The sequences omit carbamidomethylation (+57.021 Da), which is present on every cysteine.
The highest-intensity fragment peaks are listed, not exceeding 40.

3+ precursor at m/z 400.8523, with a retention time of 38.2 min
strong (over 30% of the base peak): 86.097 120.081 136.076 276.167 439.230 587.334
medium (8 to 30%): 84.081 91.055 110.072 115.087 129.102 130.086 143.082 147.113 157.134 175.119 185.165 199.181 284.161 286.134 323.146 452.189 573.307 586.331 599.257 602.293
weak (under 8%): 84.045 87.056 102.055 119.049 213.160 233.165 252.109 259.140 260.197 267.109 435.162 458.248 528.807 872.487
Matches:
#1 ANHEFYYTR (prob. 0.99)
Elemental formula: C55H73N15O16; Error: -0.7 ppm; Matched intensity: 54%; Bonds covered: 6 of 8; Source protein: Tetratricopeptide repeat domain protein (PBR_2596, D8DYV1); Protein positions: 445-453; Measured neutral mass: 1199.535 Da; Order not shown by the fragments: A1-H3
Assignments:
y_1	175.119
y_2	276.167
y_3	439.230
y_4	602.293
b_3	323.146
b_4	452.189
b_5	599.257
y_2-NH3	259.140
b_4-NH3	435.162
int(NH)	252.109
int(HE)	267.109
imm(E-H2O)	84.045
imm(N)	87.056
imm(E)	102.055
imm(H)	110.072
imm(F)	120.081
imm(Y)	136.076

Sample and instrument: The sample under study is from Segatella baroniae B14. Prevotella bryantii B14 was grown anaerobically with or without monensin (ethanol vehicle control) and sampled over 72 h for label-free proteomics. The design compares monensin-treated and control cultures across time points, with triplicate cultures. Sample conditions: strain: B14; material: cells; medium: M2-B. The peptides come from proteins digested with trypsin. Setup: Q Exactive HF, HCD.